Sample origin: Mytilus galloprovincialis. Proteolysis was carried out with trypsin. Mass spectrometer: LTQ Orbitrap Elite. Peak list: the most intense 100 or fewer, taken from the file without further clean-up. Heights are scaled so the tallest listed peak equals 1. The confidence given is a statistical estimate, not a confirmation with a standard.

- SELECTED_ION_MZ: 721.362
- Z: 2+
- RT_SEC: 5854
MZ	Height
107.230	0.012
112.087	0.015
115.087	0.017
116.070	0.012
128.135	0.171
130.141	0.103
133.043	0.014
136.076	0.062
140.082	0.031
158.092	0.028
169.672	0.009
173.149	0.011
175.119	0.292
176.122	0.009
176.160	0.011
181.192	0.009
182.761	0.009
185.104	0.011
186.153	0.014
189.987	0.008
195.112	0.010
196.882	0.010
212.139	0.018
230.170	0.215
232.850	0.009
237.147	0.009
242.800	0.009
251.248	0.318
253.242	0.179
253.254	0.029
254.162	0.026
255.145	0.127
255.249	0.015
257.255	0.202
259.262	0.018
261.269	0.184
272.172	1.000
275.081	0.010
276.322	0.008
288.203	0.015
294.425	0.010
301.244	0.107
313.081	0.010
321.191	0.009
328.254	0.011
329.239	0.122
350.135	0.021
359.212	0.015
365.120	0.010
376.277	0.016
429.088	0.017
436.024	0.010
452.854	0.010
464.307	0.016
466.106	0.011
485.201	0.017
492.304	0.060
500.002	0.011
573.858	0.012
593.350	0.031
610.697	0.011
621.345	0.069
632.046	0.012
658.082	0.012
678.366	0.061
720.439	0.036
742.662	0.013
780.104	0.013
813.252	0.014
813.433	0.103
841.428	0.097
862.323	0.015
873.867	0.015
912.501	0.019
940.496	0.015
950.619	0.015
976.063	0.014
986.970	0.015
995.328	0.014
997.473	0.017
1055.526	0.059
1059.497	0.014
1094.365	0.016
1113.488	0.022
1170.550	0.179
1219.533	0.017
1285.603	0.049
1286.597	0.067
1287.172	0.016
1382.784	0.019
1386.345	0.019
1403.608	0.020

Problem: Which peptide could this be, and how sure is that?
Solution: (+229.16)-VYEGYVDDPR
Reliability: 99%
Also possible: none close

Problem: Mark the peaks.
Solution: 272.172 y2; 175.119 y1; 230.170 tag ion; 1170.550 b8; 128.135 reporter ion; 255.145 y2-NH3; 329.239 b1; 301.244 a1; 813.433 a5; 130.141 reporter ion; 841.428 b5; 621.345 b3; 136.076 imm. Y; 678.366 b4; 492.304 b2; 1055.526 b7; 593.350 a3; 158.092 y1-NH3; 254.162 y2-H2O; 1113.488 y9; 350.135 int(YEG); 912.501 a6; 485.201 y4-NH3; 464.307 a2; 112.087 imm. R-NH3; 940.496 b6; 176.122 y1 isotope